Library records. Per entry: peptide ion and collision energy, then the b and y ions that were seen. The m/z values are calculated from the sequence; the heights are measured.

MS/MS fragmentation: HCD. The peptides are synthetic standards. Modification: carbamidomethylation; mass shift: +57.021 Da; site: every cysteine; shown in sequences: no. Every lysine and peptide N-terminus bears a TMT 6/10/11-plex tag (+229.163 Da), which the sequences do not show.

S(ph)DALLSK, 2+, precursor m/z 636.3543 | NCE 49
875.540 Th, 3 (y(6))
760.513 Th, 16 (y(5))
689.476 Th, 9 (y(4))
583.233 Th, 12 (b(3))
576.392 Th, 49 (y(3))
512.195 Th, 28 (b(2))
463.308 Th, 100 (y(2))
397.169 Th, 14 (b(1))
376.276 Th, 86 (y(1))

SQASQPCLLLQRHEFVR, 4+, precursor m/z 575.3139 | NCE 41
848.459 Th, 2 (y(13)^2)
784.430 Th, 86 (y(12)^2)
735.904 Th, 44 (y(11)^2)
731.389 Th, 21 (b(5))
687.357 Th, 17 (y(5))
655.888 Th, 34 (y(10)^2)
603.330 Th, 44 (b(4))
599.346 Th, 29 (y(9)^2)
550.298 Th, 9 (y(4))
542.804 Th, 20 (y(8)^2)
523.289 Th, 2 (y(12)^3)
516.298 Th, 77 (b(3))
486.262 Th, 5 (y(7)^2)
445.261 Th, 100 (b(2))
421.256 Th, 17 (y(3))
317.202 Th, 24 (b(1))
274.187 Th, 2 (y(2))
175.119 Th, 46 (y(1))

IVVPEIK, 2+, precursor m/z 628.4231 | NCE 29
913.592 Th, 35 (y(6))
880.570 Th, 5 (b(6))
814.524 Th, 24 (y(5))
767.486 Th, 8 (b(5))
715.455 Th, 100 (y(4))
618.402 Th, 2 (y(3))
541.391 Th, 71 (b(3))
489.360 Th, 14 (y(2))
442.323 Th, 37 (b(2))
376.276 Th, 12 (y(1))
358.231 Th, 1 (y(4)^2)
343.254 Th, 35 (b(1))

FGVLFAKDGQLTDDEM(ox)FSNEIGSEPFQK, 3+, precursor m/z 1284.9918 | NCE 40
1611.822 Th, 1 (y(12))
1521.883 Th, 2 (b(10))
1464.753 Th, 2 (y(11))
1377.721 Th, 2 (y(10))
1336.803 Th, 10 (b(8))
1263.678 Th, 5 (y(9))
1221.776 Th, 3 (b(7))
1134.636 Th, 9 (y(8))
1048.059 Th, 11 (b(15)^2)
1021.552 Th, 33 (y(7))
983.538 Th, 24 (b(14)^2)
964.530 Th, 8 (y(6))
926.024 Th, 11 (b(13)^2)
877.498 Th, 11 (y(5))
868.511 Th, 3 (b(12)^2)
864.518 Th, 10 (b(6))
817.987 Th, 8 (b(11)^2)
793.481 Th, 20 (b(5))
761.445 Th, 24 (b(10)^2)
748.456 Th, 100 (y(4))
697.416 Th, 5 (b(9)^2)
668.905 Th, 37 (b(8)^2)
651.403 Th, 9 (y(3))
646.413 Th, 28 (b(4))
611.392 Th, 6 (b(7)^2)
533.328 Th, 37 (b(3))
504.334 Th, 32 (y(2))
434.260 Th, 26 (b(2))
377.239 Th, 17 (b(1))
376.276 Th, 43 (y(1))

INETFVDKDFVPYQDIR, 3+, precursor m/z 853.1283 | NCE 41
1152.568 Th, 2 (y(9))
1048.551 Th, 7 (b(7))
1037.542 Th, 9 (y(8))
933.524 Th, 4 (b(6))
890.473 Th, 3 (y(7))
883.990 Th, 1 (b(11)^2)
834.456 Th, 15 (b(5))
791.405 Th, 13 (y(6))
760.922 Th, 15 (b(9)^2)
755.417 Th, 2 (y(10)^2)
703.408 Th, 1 (b(8)^2)
694.352 Th, 1 (y(5))
687.387 Th, 12 (b(4))
586.340 Th, 12 (b(3))
531.289 Th, 2 (y(4))
457.297 Th, 9 (b(2))
403.230 Th, 2 (y(3))
343.254 Th, 18 (b(1))
288.203 Th, 100 (y(2))
175.119 Th, 40 (y(1))

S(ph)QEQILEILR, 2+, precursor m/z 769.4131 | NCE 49
1013.599 Th, 4 (y(8))
895.412 Th, 4 (b(5))
884.556 Th, 6 (y(7))
782.328 Th, 15 (b(4))
756.498 Th, 6 (y(6))
654.270 Th, 10 (b(3))
530.330 Th, 9 (y(4))
401.287 Th, 29 (y(3))
397.169 Th, 8 (b(1))
288.203 Th, 17 (y(2))
175.119 Th, 100 (y(1))